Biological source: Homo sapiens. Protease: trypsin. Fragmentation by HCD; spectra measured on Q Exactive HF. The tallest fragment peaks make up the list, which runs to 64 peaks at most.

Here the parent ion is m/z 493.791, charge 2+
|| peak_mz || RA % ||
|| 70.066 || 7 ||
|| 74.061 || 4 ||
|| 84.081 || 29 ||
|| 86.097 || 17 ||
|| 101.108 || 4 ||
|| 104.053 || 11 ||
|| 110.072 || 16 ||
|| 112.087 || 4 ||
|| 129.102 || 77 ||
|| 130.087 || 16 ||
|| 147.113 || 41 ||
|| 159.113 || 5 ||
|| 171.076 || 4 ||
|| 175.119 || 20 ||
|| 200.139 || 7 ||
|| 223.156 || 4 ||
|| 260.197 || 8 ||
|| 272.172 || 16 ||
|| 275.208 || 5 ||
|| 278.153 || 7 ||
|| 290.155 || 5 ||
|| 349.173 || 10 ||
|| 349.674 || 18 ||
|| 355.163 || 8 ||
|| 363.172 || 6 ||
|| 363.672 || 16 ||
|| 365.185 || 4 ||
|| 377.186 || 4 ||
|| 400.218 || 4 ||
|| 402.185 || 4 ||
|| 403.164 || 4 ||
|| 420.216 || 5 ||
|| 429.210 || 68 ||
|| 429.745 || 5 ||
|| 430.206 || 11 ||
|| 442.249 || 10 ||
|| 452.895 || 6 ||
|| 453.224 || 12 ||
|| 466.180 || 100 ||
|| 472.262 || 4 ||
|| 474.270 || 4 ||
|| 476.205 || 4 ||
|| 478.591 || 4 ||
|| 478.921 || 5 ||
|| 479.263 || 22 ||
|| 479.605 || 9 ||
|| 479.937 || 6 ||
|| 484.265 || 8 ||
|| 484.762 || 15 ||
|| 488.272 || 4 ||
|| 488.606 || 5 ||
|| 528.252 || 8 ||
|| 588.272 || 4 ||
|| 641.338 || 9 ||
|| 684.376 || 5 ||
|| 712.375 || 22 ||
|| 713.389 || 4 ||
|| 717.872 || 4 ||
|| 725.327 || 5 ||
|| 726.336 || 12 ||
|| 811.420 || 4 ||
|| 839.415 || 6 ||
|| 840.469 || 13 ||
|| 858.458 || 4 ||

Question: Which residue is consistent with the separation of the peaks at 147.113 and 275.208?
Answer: A residue mass of 128.095, that of lysine (K), matches the observed gap of 128.095.

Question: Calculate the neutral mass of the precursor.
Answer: By the relation M = (m/z − 1.00728) × 2, M is 985.567 Da.

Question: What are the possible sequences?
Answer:
1. RQNEIAKK, good

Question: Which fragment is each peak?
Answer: 147.11 y1 +K; 275.21 y2 +K; 528.25 b4; 641.34 b5 +I; 712.38 b6 +A; 840.47 b7 +K; 129.10 y1-H2O; 130.09 y1-NH3; 684.38 a6; 84.08 immonium K-NH3; 86.10 immonium L/I; 101.11 immonium K; 112.09 immonium R-NH3

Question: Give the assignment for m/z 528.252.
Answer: The m/z 528.252 peak is b4, meaning the first 4 residues (RQNE), charge 1+.

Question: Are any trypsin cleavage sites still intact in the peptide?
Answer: Yes, 2: after R1 and K7.

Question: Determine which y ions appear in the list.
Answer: y1 and y2.

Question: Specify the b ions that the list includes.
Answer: b4, b5, b6 and b7.